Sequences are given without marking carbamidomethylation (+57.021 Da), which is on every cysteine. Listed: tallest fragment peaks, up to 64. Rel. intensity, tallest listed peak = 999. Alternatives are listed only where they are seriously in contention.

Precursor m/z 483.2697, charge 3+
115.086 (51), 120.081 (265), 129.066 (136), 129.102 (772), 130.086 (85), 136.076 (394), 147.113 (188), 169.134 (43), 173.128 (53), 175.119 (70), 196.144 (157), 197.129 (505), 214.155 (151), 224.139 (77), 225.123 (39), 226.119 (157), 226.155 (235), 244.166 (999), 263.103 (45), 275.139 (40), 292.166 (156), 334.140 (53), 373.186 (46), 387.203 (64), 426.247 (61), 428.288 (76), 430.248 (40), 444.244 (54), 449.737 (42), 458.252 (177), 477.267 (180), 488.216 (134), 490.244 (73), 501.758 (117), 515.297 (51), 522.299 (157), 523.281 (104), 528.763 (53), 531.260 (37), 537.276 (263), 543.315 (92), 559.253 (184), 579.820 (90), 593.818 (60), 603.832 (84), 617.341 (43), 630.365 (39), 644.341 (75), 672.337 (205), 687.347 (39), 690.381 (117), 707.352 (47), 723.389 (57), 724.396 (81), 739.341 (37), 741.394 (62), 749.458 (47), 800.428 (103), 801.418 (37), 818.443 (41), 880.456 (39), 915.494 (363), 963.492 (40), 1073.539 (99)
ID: QIYKPQFDAIPK - firm
Modified residues: none
Chemical formula: C69H106N16O18
Theoretical neutral mass: 1446.7871 Da
Precursor mass error: +0.1 ppm
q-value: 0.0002
Annotation: 120.081 [immonium F], 129.102 [y1-H2O], 130.086 [y1-NH3], 136.076 [immonium Y], 147.113 [y1], 214.155 [a2], 224.139 [b2-H2O], 225.123 [b2-NH3], 226.119 [internal-PQ], 226.155 [y2-H2O], 244.166 [y2], 263.103 [internal-FD], 292.166 [internal-YK], 334.140 [internal-FDA], 373.186 [internal-PQF], 387.203 [b3-H2O], 428.288 [y4], 444.244 [b7-H2O^2], 449.737 [y8-NH3^2], 458.252 [y8^2], 477.267 [p-H2O^3], 488.216 [internal-PQFD], 501.758 [b8-H2O^2], 515.297 [b4-H2O], 522.299 [y9^2], 537.276 [b9-H2O^2], 543.315 [y5], 559.253 [internal-PQFDA], 593.818 [b10-H2O^2], 603.832 [y10^2], 630.365 [b5], 672.337 [internal-PQFDAI], 690.381 [y6], 741.394 [b6-NH3], 800.428 [y7-H2O], 801.418 [y7-NH3], 818.443 [y7], 915.494 [y8], 1073.539 [b9-H2O]

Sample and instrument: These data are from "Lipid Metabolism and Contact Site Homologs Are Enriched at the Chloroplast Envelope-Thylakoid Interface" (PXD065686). The sample derives from Lathyrus oleraceus. The study asks how lipids move from the chloroplast envelope to the thylakoid membrane, testing for direct membrane contacts. Pea chloroplast membranes were split into inner envelope and thylakoid fractions and then separated on continuous sucrose gradients. Serial gradient fractions were profiled by proteomics to find proteins enriched in an intermediate-density membrane population. The sample: material: chloroplast membrane fraction; extract: sucrose gradient membrane fraction, in-gel tryptic digest. The digest was prepared with trypsin. Data were collected on Orbitrap Eclipse.